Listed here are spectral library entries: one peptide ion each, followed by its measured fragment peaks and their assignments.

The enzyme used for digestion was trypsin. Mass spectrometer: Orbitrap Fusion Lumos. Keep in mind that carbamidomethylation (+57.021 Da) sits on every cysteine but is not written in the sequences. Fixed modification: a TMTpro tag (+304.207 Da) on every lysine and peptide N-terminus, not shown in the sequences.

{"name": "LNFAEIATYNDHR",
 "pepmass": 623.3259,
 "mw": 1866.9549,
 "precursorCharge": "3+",
 "peaks": [[120.0806, 36, "F immonium"], [175.1187, 14, "y1"], [201.0869, 6, "internal AE"], [215.1388, 3], [226.8218, 11], [230.1698, 5], [237.1234, 4], [252.1449, 3], [268.1650, 2], [277.1409, 2], [294.1674, 4, "y2-H2O"], [295.1513, 4, "y2-NH3"], [305.2147, 6, "tag ion"], [312.1775, 90, "y2"], [326.2115, 2], [340.2085, 11], [348.1543, 2, "internal FAE"], [352.6591, 4, "y5 2+"], [375.7270, 16], [390.3039, 3, "a1"], [394.1770, 2, "y6-H2O 2+"], [403.1826, 6, "y6 2+"], [418.2986, 18, "b1"], [420.2403, 3], [427.2052, 4, "y3"], [429.6958, 2, "y7-H2O 2+"], [438.7006, 5, "y7 2+"], [440.2482, 4], [451.3199, 11], [504.3462, 3, "a2"], [524.2201, 3, "y4-NH3"], [531.3409, 5], [532.3413, 100, "b2"], [541.2470, 15, "y4"], [548.3732, 3], [560.3738, 2], [564.4061, 3], [651.4144, 16, "a3"], [678.4093, 4], [679.4095, 84, "b3"], [681.4011, 3], [687.2833, 3, "y5-NH3"], [704.3098, 24, "y5"], [722.4520, 5, "a4"], [745.3202, 3], [749.4439, 3], [750.4465, 44, "b4"], [761.3314, 3], [787.3448, 4, "y6-H2O"], [788.3339, 5, "y6-NH3"], [805.3576, 43, "y6"], [851.4949, 9, "a5"], [858.3840, 9, "y7-H2O"], [859.3691, 6, "y7-NH3"], [876.3942, 61, "y7"], [878.4871, 4], [879.4887, 98, "b5"], [964.5809, 1, "a6"], [971.4688, 5, "y8-H2O"], [972.4604, 2, "y8-NH3"], [989.4787, 20, "y8"], [992.5726, 4, "b6"], [1063.6066, 2, "b7"], [1083.6627, 2], [1085.6594, 2], [1086.6609, 2], [1087.6715, 3], [1088.6786, 5], [1089.6761, 8], [1090.6757, 9], [1100.5126, 3, "y9-H2O"], [1118.5204, 15, "y9"], [1189.5569, 3, "y10"]]}
Posterior probability: 99%

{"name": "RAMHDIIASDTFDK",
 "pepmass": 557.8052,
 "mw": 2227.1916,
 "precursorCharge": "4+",
 "peaks": [[120.0807, 57, "F immonium"], [136.0753, 15], [217.0144, 4], [226.8137, 50], [226.8300, 45], [230.1696, 9], [233.1796, 7], [243.3995, 5], [305.2136, 16, "tag ion"], [305.8301, 9, "b5 3+"], [343.5260, 5, "b6 3+"], [351.1919, 5], [369.8741, 5], [372.2228, 6], [376.2511, 10], [381.2174, 6, "b7 3+"], [388.2895, 10], [396.8913, 6], [400.7294, 8, "b4 2+"], [418.2979, 9], [451.2849, 7], [451.3200, 64, "y1"], [458.2426, 100, "b5 2+"], [465.7112, 6], [477.0708, 6], [514.7849, 88, "b6 2+"], [526.2944, 20], [527.2859, 16], [566.3464, 84, "y2"], [571.3267, 47, "b7 2+"], [605.3588, 14], [606.8452, 23, "b8 2+"], [635.3333, 10], [641.3513, 8, "b9-H2O 2+"], [650.3622, 9, "b9 2+"], [699.3710, 7], [707.8743, 41, "b10 2+"], [713.4119, 14, "y3"], [718.4396, 12], [736.3849, 7], [749.3937, 19, "b11-H2O 2+"], [758.4027, 7, "b11 2+"], [915.4822, 7, "b5"], [952.4986, 6], [953.5140, 42], [957.5287, 21], [959.5301, 31], [981.5029, 6], [1027.5457, 5], [1254.5928, 6], [1260.6346, 5], [1265.8536, 5], [1386.6868, 5]]}
Posterior probability: 99%

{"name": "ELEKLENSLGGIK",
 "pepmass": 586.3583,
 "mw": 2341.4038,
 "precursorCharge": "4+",
 "peaks": [[136.0756, 12], [143.1176, 5], [184.0717, 2, "internal NS-H2O"], [202.0820, 4, "internal NS"], [226.0822, 2], [226.8183, 14], [226.8338, 2], [228.1340, 1, "internal LGG"], [230.1702, 4], [233.1791, 2], [243.1335, 3, "internal LE"], [282.7053, 3, "y2 2+"], [295.1044, 2], [305.2148, 5, "tag ion"], [313.1143, 3, "internal ENS-H2O"], [315.1659, 1, "internal NSL"], [331.1241, 2, "internal ENS"], [338.6963, 2], [357.1761, 1, "internal LEN"], [370.2337, 2], [379.2080, 1], [388.2878, 9], [390.1979, 2], [405.3141, 2], [419.2584, 3], [426.1978, 1], [433.2542, 1], [434.2576, 11, "b1"], [450.3178, 6], [451.3205, 85, "y1"], [452.2838, 1], [461.3044, 1], [511.9631, 9], [517.9681, 11], [540.8492, 7], [545.8414, 8, "b4-H2O 2+"], [547.3416, 11, "b2"], [554.3465, 12], [554.8468, 100, "b4 2+"], [564.4042, 11, "y2"], [597.3912, 8], [605.3046, 7], [610.8877, 6], [611.3892, 57, "b5 2+"], [621.4266, 18, "y3"], [675.4117, 7], [675.9106, 45, "b6 2+"], [678.4476, 65, "y4"], [732.9318, 26, "b7 2+"], [753.4321, 5], [762.4503, 11], [767.4424, 34, "b8-H2O 2+"], [776.4487, 29, "b8 2+"], [796.3997, 6], [797.4003, 21], [818.9926, 2], [823.9793, 2, "b9-H2O 2+"], [832.9877, 4, "b9 2+"], [861.4978, 7, "b10 2+"], [881.4967, 2, "b11-NH3 2+"], [890.0116, 12, "b11 2+"], [895.4667, 5], [896.4686, 21], [947.5520, 2], [953.5699, 2], [992.6018, 1, "y7"], [1031.5308, 1], [1037.5581, 2], [1059.5293, 4], [1060.6360, 2], [1189.6750, 2], [1195.6964, 1], [1303.7229, 1], [1304.7228, 2], [1310.7410, 1], [1372.7502, 2], [1373.7469, 2], [1379.7505, 1], [1390.7562, 2], [1617.9032, 1]]}
Posterior probability: 99%

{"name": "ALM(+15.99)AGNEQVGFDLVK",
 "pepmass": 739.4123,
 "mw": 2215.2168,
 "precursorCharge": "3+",
 "peaks": [[120.0805, 8, "F immonium"], [175.1184, 12], [200.1389, 3], [226.0817, 5, "internal NE-H2O"], [226.8155, 23], [226.8316, 10], [230.1696, 6], [233.1798, 6], [240.0970, 7, "internal EQ-H2O"], [243.1080, 5, "internal AGN"], [244.0921, 10, "internal NE"], [258.1082, 5, "internal EQ"], [305.2135, 8, "tag ion"], [318.6887, 32], [320.1232, 14, "internal GFD"], [354.1403, 5, "internal NEQ-H2O"], [354.2068, 12], [372.1502, 12, "internal NEQ"], [376.2516, 14, "b1"], [382.7177, 8], [394.1349, 5], [419.1913, 8, "internal VGFD"], [439.7391, 9], [451.3193, 100, "y1"], [472.2611, 11], [475.3185, 6], [489.3349, 34, "b2"], [495.2531, 7], [504.2600, 70], [527.7772, 5], [550.3876, 66, "y2"], [559.7784, 12], [572.3710, 6, "b3-CH4SO"], [585.8240, 4], [609.3145, 5], [617.8226, 11], [636.3699, 55, "b3"], [643.4122, 8, "b4-CH4SO"], [661.4192, 6], [663.4713, 25, "y3"], [679.4105, 4, "a4"], [700.4310, 6, "b5-CH4SO"], [707.4068, 26, "b4"], [764.4292, 27, "b5"], [778.4977, 26, "y4"], [804.4794, 3], [814.4707, 5, "b6-CH4SO"], [845.5408, 4], [850.4702, 2, "a6"], [878.4703, 21, "b6"], [904.4731, 4], [915.5210, 2], [925.5641, 8, "y5"], [943.5085, 6, "b7-CH4SO"], [974.5820, 3], [982.5869, 32, "y6"], [1003.5421, 4], [1007.5104, 20, "b7"], [1011.5764, 2], [1071.5745, 4, "b8-CH4SO"], [1072.5814, 4, "b8-CH4SO isotope"], [1081.6609, 8, "y7"], [1107.5720, 2, "a8"], [1108.6313, 4], [1118.5474, 2, "b8-NH3"], [1135.5695, 13, "b8"], [1156.0400, 2], [1170.6479, 2, "b9-CH4SO"], [1174.6427, 2], [1234.6416, 2, "b9"], [1235.6482, 3], [1245.6783, 2], [1246.6848, 4], [1248.6998, 2], [1291.6449, 2], [1292.6591, 2], [1299.7004, 4], [1303.7356, 5], [1316.7145, 32], [1317.7168, 46], [1320.7227, 10], [1321.7307, 14, "y9-NH3"], [1322.7346, 21, "y9-NH3 isotope"], [1323.7361, 24, "y9-NH3 2nd isotope"], [1698.5862, 1], [2095.2927, 2], [2215.0974, 2]]}
Posterior probability: 99%